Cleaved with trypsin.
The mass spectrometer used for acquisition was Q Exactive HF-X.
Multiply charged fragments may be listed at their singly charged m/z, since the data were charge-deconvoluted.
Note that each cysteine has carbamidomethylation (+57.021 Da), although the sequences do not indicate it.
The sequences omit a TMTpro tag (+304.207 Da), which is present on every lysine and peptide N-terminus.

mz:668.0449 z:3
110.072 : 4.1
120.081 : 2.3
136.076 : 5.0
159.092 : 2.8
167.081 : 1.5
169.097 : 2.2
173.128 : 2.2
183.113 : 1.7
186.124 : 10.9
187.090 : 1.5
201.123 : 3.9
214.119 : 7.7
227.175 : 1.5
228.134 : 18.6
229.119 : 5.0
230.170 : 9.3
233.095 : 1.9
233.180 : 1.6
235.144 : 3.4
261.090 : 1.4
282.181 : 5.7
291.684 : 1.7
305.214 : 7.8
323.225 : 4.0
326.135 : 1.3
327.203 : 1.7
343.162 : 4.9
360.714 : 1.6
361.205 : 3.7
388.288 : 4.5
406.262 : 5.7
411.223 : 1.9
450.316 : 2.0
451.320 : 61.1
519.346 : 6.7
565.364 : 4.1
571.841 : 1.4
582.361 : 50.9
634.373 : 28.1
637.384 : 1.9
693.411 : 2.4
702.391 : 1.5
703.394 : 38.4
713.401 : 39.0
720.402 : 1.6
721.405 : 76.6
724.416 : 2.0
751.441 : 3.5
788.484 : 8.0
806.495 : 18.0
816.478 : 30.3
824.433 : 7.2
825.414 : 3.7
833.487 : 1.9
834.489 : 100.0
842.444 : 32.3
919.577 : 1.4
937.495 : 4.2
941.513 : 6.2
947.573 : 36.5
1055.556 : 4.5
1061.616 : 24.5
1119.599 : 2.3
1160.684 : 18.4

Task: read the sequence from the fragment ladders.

Given a precursor m/z of 668.0449 and a charge of 3+, the neutral mass equals 2001.113 Da.

y ladder, starting at 19.018 for water plus a proton, read from the C-terminus:
y1 451.320: +432.302 = K(+304.21)
y2 582.361: +131.041 = M
y3 713.401: +131.040 = M
y4 842.444: +129.043 = E
y5 941.513: +99.069 = V
y6 1055.556: +114.043 = N
Step from the final y ion to the whole peptide (MH+): 946.56 = an unresolved gap

We read the b series from the N-terminus, starting from a proton (1.007):
b1 406.262: +405.255 = T with the terminal +304.21
b2 519.346: +113.084 = L/I
b3 634.373: +115.027 = D
b4 721.405: +87.032 = S
b5 834.489: +113.084 = L/I
b6 947.573: +113.084 = L/I
b7 1061.616: +114.043 = N
b8 1160.684: +99.068 = V

The peptide in the match is TLDSILNVEMMK, at 2001.114 Da by calculation. The ladders do not distinguish L from I.

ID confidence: 0.99
Peaks accounted for: y(1) at 451.320 | y(2) at 582.361 | y(2)^2 at 291.684 | y(3) at 713.401 | y(4) at 842.444 | y(5) at 941.513 | y(6) at 1055.556 | b(1) at 406.262 | b(2) at 519.346 | b(3) at 634.373 | b(4) at 721.405 | b(5) at 834.489 | b(6) at 947.573 | b(7) at 1061.616 | b(8) at 1160.684 | y(4)-18 at 824.433 | y(4)-17 at 825.414 | b(4)-18 at 703.394 | b(5)-18 at 816.478 | a(4) at 693.411 | a(5) at 806.495 | a(6) at 919.577 | int. SI-28 at 173.128 | int. SI-18 at 183.113 | int. NV-28 at 186.124 | int. SI at 201.123 | int. NV at 214.119 | int. IL at 227.175 | int. LN at 228.134 | int. LD at 229.119 | int. EM-28 at 233.095 | int. EM at 261.090 | int. LNV at 327.203 | int. NVE at 343.162 | cleaved tag at 305.214